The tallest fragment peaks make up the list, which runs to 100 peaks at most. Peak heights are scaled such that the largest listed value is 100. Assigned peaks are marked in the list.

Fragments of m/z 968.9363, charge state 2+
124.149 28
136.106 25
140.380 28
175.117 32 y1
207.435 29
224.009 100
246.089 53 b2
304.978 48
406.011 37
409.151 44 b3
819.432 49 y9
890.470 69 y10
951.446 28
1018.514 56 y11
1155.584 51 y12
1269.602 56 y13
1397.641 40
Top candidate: MNYMQNHQAGASAASLSR
Chance of being right: 90%
Mods: none | Formula: C78H125N27O27S2 | Monoisotopic mass: 1935.8680 Da | Intensity explained: 53% | Bond coverage: 8 of 17 | Species: Mus musculus | Observed mass: 1935.858 Da | Order taken from the database: M1-N2, M4-Q5, G10-S17

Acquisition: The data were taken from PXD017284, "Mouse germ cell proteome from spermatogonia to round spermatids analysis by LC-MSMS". The sample comes from Mus musculus. Recorded for this sample: material: male germ cells; fraction: fraction 4. The protease used was trypsin. Mass spectrometer: Q Exactive HF. Fragmentation method: HCD.